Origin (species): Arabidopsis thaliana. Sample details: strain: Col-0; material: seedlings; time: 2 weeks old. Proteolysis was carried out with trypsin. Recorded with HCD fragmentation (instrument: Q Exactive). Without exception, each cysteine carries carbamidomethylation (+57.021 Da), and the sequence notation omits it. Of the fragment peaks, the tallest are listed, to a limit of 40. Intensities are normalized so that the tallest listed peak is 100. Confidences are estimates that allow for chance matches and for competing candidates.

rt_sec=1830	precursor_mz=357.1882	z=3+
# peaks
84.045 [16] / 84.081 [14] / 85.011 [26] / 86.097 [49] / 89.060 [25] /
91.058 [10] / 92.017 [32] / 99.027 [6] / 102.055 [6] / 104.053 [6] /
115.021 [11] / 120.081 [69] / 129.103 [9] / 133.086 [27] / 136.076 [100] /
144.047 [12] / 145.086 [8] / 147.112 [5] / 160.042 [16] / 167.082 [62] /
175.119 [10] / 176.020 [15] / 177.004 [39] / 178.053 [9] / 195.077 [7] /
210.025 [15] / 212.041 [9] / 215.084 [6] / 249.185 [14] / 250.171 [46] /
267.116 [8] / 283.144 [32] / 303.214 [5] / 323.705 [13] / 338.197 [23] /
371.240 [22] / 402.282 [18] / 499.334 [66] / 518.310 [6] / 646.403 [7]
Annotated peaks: y1 at 147.112, y2 at 303.214, y3 at 402.282, y4 at 499.334, y4++ at 250.171, y5 at 646.403, y5++ at 323.705, y1-H2O at 129.103, a1 at 102.055, Imm-E-H2O at 84.045, Imm-K-NH3 at 84.081, Imm-M at 104.053, Imm-F at 120.081, Imm-Y at 136.076
Peptide matches:
1. EMYFPVRK - confident
Calculated monoisotopic mass: 1068.5426 Da; Precursor error: +0.1 ppm; Intensity explained: 43%; Cleavages seen: 5 of 7; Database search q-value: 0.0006; Neutral mass: 1068.543 Da; Residues the ladder does not order: E1-Y3